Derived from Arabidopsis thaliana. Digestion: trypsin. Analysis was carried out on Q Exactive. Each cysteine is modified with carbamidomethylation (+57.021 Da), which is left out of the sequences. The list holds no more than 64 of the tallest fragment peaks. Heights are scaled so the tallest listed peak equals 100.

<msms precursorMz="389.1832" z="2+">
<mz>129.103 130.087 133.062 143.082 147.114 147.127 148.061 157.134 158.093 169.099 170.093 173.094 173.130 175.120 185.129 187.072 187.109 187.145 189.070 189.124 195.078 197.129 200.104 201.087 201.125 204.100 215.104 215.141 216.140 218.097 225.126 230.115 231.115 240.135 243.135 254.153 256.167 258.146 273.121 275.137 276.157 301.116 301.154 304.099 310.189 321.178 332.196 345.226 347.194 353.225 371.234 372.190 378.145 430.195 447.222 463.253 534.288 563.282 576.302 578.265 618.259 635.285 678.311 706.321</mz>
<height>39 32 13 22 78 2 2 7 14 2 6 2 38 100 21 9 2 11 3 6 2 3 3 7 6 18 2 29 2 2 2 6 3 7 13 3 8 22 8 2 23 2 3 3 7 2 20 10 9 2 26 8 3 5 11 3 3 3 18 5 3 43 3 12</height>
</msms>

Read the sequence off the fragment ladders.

The precursor m/z of 389.1832 at charge 2+ translates to a neutral mass of 776.352 Da.

y series, read from the C-terminus, beginning at water plus a proton (19.018):
y1 147.114: +128.096 = K
y3 332.196: +185.082 = a mass that would fit A + N, or G + Q
y4 447.222: +115.026 = D
y5 578.265: +131.043 = M
y6 635.285: +57.020 = G
y7 706.321: +71.036 = A
Last y ion to MH+: 71.04 = A

Starting from a proton (1.007), the b series reads from the N-terminus:
b2 143.082: +142.075 = tentatively A + A
b3 200.104: +57.022 = G

Sequence with mass gaps: AAGMD[185.082]K.

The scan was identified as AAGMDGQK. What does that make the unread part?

185.082 = GQ (calculated 185.080)
The whole peptide comes to 776.349 Da, against 776.352 measured.

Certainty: 99%
Peak annotations:
mz,ion
129.103,y1-H2O
130.087,y1-NH3
143.082,b2
147.114,y1
200.104,b3
258.146,y2-NH3
301.116,internal DGQ
304.099,internal GMD
332.196,y3
430.195,y4-NH3
447.222,y4
578.265,y5
618.259,y6-NH3
635.285,y6
706.321,y7